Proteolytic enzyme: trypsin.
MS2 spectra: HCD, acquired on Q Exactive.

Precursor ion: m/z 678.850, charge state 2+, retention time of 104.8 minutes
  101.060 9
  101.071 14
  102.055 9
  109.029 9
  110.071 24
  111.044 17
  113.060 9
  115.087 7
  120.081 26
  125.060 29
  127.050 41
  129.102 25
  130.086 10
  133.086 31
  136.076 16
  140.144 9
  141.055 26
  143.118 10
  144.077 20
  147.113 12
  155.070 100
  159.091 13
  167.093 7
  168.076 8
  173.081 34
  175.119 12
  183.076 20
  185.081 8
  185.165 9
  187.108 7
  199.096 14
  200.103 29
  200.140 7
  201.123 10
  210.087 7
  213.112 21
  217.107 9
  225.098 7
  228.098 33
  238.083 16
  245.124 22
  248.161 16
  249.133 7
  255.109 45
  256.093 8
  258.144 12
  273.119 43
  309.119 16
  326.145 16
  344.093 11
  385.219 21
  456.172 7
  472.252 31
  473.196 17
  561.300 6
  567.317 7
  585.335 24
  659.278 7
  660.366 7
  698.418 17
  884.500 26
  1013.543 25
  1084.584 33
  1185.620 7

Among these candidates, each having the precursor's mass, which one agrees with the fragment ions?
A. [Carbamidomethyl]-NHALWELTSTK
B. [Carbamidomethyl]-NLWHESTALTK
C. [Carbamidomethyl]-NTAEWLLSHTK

C, i.e. [Carbamidomethyl]-NTAEWLLSHTK.

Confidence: very likely
Peaks accounted for:
* 102.055 = immonium E
* 110.071 = immonium H
* 129.102 = y1-H2O
* 130.086 = y1-NH3
* 144.077 = a1
* 147.113 = y1
* 159.091 = immonium W
* 245.124 = a2
* 248.161 = y2
* 255.109 = b2-H2O
* 256.093 = b2-NH3
* 273.119 = b2
* 326.145 = b3-H2O
* 385.219 = y3
* 456.172 = b4-NH3
* 472.252 = y4
* 473.196 = b4
* 585.335 = y5
* 659.278 = b5
* 698.418 = y6
* 884.500 = y7
* 1013.543 = y8
* 1084.584 = y9
* 1185.620 = y10